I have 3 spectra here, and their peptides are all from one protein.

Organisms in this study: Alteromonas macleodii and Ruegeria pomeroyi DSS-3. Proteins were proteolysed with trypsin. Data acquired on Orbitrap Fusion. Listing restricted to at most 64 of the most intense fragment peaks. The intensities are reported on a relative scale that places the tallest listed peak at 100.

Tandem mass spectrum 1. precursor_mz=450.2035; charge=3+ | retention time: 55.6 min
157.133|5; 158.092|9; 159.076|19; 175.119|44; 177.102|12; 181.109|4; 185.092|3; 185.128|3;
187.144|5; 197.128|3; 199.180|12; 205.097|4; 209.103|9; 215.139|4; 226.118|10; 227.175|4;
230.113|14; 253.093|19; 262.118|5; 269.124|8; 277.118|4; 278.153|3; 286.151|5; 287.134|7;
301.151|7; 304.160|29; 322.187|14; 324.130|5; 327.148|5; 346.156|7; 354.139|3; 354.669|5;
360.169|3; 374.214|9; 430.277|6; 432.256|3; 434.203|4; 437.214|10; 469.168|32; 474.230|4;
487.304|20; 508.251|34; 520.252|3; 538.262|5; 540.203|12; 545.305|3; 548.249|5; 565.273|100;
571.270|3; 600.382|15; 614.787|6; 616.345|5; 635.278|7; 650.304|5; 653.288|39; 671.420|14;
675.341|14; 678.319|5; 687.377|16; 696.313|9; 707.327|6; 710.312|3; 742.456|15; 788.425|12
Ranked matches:
#1 LAHDTDMGGFER: very strong, 99%
Annotation:
157.133|5 [a2]; 158.092|9 [y1-NH3]; 159.076|19 [none]; 175.119|44 [y1]; 177.102|12 [int(GF-CO)]; 181.109|4 [int(AH-CO)]; 185.092|3 [none]; 185.128|3 [b2];
187.144|5 [none]; 197.128|3 [none]; 199.180|12 [none]; 205.097|4 [int(GF)]; 209.103|9 [int(AH)]; 215.139|4 [none]; 226.118|10 [y3²⁺]; 227.175|4 [none];
230.113|14 [none]; 253.093|19 [int(HD)]; 262.118|5 [int(GGF)]; 269.124|8 [none]; 277.118|4 [int(FE)]; 278.153|3 [none]; 286.151|5 [y2-H2O]; 287.134|7 [y2-NH3];
301.151|7 [none]; 304.160|29 [y2]; 322.187|14 [b3]; 324.130|5 [int(AHD)]; 327.148|5 [b6²⁺]; 346.156|7 [none]; 354.139|3 [int(HDT)]; 354.669|5 [none];
360.169|3 [none]; 374.214|9 [none]; 430.277|6 [none]; 432.256|3 [none]; 434.203|4 [y3-NH3]; 437.214|10 [b4]; 469.168|32 [int(HDTD)]; 474.230|4 [none];
487.304|20 [none]; 508.251|34 [y4]; 520.252|3 [b5-H2O]; 538.262|5 [b5]; 540.203|12 [none]; 545.305|3 [none]; 548.249|5 [y5-NH3]; 565.273|100 [y5];
571.270|3 [none]; 600.382|15 [none]; 614.787|6 [none]; 616.345|5 [none]; 635.278|7 [b6-H2O]; 650.304|5 [none]; 653.288|39 [b6]; 671.420|14 [none];
675.341|14 [none]; 678.319|5 [none]; 687.377|16 [none]; 696.313|9 [y6]; 707.327|6 [none]; 710.312|3 [none]; 742.456|15 [none]; 788.425|12 [none]

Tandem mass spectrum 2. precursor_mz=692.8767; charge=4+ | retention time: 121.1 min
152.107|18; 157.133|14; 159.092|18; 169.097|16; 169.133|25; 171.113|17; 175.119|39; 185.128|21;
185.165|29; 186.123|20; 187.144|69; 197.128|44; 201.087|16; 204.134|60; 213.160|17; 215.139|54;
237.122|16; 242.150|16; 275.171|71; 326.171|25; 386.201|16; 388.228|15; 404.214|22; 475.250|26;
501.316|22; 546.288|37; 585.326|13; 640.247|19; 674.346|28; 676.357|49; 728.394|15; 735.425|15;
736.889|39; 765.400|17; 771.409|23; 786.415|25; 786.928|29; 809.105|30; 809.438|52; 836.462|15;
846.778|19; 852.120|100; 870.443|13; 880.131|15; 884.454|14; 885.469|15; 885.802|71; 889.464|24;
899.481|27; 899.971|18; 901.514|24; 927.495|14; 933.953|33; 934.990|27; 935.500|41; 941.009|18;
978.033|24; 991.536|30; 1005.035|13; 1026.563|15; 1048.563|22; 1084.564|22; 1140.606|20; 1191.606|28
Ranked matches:
#1 LTEIERLDNLVSEREALLQAAEAGK: very strong, 99%
Annotation:
152.107|18 [none]; 157.133|14 [int(AL-CO)]; 159.092|18 [none]; 169.097|16 [none]; 169.133|25 [none]; 171.113|17 [none]; 175.119|39 [none]; 185.128|21 [int(AL)];
185.165|29 [int(LV-CO)]; 186.123|20 [y2-H2O]; 187.144|69 [a2]; 197.128|44 [b2-H2O]; 201.087|16 [int(EA)]; 204.134|60 [y2]; 213.160|17 [int(LV)]; 215.139|54 [b2];
237.122|16 [none]; 242.150|16 [int(LQ)]; 275.171|71 [y3]; 326.171|25 [b3-H2O]; 386.201|16 [y4-H2O]; 388.228|15 [none]; 404.214|22 [y4]; 475.250|26 [y5];
501.316|22 [none]; 546.288|37 [y6]; 585.326|13 [none]; 640.247|19 [none]; 674.346|28 [y7]; 676.357|49 [y19³⁺]; 728.394|15 [y20³⁺]; 735.425|15 [none];
736.889|39 [y14²⁺]; 765.400|17 [none]; 771.409|23 [y21³⁺]; 786.415|25 [y15²⁺]; 786.928|29 [none]; 809.105|30 [y22³⁺]; 809.438|52 [y22³⁺ isotope]; 836.462|15 [none];
846.778|19 [none]; 852.120|100 [y23³⁺]; 870.443|13 [none]; 880.131|15 [none]; 884.454|14 [none]; 885.469|15 [none]; 885.802|71 [y24³⁺]; 889.464|24 [none];
899.481|27 [none]; 899.971|18 [none]; 901.514|24 [none]; 927.495|14 [none]; 933.953|33 [none]; 934.990|27 [b16²⁺]; 935.500|41 [b16²⁺ isotope]; 941.009|18 [none];
978.033|24 [none]; 991.536|30 [b17²⁺]; 1005.035|13 [y19-H2O²⁺]; 1026.563|15 [none]; 1048.563|22 [none]; 1084.564|22 [b9]; 1140.606|20 [none]; 1191.606|28 [none]

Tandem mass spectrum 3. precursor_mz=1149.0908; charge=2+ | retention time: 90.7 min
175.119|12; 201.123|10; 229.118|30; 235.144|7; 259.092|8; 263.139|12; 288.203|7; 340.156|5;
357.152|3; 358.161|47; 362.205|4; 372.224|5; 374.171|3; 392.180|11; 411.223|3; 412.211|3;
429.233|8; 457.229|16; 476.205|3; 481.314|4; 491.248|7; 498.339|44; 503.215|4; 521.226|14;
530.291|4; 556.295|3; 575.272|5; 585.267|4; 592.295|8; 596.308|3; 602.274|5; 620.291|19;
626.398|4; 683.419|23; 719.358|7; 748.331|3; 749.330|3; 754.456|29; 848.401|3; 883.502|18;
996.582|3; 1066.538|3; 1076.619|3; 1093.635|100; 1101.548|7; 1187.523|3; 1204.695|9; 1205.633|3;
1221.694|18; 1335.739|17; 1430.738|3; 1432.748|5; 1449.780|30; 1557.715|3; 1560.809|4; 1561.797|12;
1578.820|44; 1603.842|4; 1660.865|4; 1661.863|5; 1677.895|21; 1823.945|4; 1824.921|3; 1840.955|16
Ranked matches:
#1 VEEVYVENNQPIEAGQPILR: very strong, 99%
Annotation:
175.119|12 [y1]; 201.123|10 [a2]; 229.118|30 [b2]; 235.144|7 [int(VY-CO)]; 259.092|8 [int(EE)]; 263.139|12 [int(VY)]; 288.203|7 [y2]; 340.156|5 [none];
357.152|3 [int(NNQ)]; 358.161|47 [b3]; 362.205|4 [int(VYV)]; 372.224|5 [none]; 374.171|3 [int(EVY-H2O)]; 392.180|11 [int(EVY)]; 411.223|3 [int(PIEA)]; 412.211|3 [none];
429.233|8 [a4]; 457.229|16 [b4]; 476.205|3 [none]; 481.314|4 [y4-NH3]; 491.248|7 [int(EVYV)]; 498.339|44 [y4]; 503.215|4 [none]; 521.226|14 [int(EEVY)];
530.291|4 [none]; 556.295|3 [none]; 575.272|5 [none]; 585.267|4 [none]; 592.295|8 [a5]; 596.308|3 [none]; 602.274|5 [none]; 620.291|19 [b5];
626.398|4 [y5]; 683.419|23 [y6]; 719.358|7 [b6]; 748.331|3 [none]; 749.330|3 [none]; 754.456|29 [y7]; 848.401|3 [b7]; 883.502|18 [y8];
996.582|3 [y9]; 1066.538|3 [none]; 1076.619|3 [none]; 1093.635|100 [y10]; 1101.548|7 [none]; 1187.523|3 [b10-NH3]; 1204.695|9 [none]; 1205.633|3 [none];
1221.694|18 [y11]; 1335.739|17 [y12]; 1430.738|3 [none]; 1432.748|5 [y13-NH3]; 1449.780|30 [y13]; 1557.715|3 [none]; 1560.809|4 [y14-H2O]; 1561.797|12 [y14-NH3];
1578.820|44 [y14]; 1603.842|4 [none]; 1660.865|4 [y15-NH3]; 1661.863|5 [y15-NH3 isotope]; 1677.895|21 [y15]; 1823.945|4 [none]; 1824.921|3 [none]; 1840.955|16 [y16]

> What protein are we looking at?
Multidrug resistance efflux pump, putative (SPO0645, Q5LVQ5, Ruegeria pomeroyi).

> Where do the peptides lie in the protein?
VEEVYVENNQPIEAGQPILR (85-104), LTEIERLDNLVSEREALLQAAEAGK (172-196), LAHDTDMGGFER (366-377).

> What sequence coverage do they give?
The sequence coverage is 57 of 412 residues, equal to 14%.